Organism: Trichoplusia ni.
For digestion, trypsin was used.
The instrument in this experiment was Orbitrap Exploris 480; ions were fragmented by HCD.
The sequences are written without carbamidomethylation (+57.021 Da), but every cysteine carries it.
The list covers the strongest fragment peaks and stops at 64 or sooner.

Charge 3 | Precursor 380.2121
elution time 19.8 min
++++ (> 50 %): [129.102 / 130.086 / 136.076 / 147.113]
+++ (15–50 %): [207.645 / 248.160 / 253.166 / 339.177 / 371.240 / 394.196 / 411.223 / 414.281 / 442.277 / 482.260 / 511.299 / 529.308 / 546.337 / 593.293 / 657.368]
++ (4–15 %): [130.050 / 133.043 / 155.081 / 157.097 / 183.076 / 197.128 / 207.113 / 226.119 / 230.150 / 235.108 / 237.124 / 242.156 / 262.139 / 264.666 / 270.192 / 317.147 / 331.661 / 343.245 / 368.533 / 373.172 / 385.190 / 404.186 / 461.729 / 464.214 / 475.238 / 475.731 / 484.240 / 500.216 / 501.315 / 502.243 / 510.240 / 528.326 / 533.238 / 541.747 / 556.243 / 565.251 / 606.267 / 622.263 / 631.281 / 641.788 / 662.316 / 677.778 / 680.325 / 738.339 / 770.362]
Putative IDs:
1) LRTASQAYTK (confidence 99%)
Modifications: none | Chemical formula: C49H83N15O16 | Calculated monoisotopic mass: 1137.6142 Da | Precursor error: +0.2 ppm | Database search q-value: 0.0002 | Source protein: Conserved oligomeric Golgi complex subunit 4 (LOC113501375, A0A7E5WCD6) | Position in protein: 50-59 | Taxon: Trichoplusia ni | Measured neutral mass: 1137.614 Da | Order taken from the database: L1-R2
Fragment ions: y1 +K 147.113, y2 +T 248.160, y3 +Y 411.223, y4 +A 482.260, b2 +LR 270.192, b3 +T 371.240, b4 +A 442.277, b5 +S 529.308, b6 +Q 657.368, y1-18 129.102, y1-17 130.086, y2-18 230.150, y3-17 394.196, y5-17 593.293, y6-17 680.325, b2-17 253.166, b5-18 511.299, a3 343.245, a4 414.281, a5 501.315, int(AY-28) 207.113, int(AY) 235.108, int(QAYT) 464.214, Imm-Y 136.076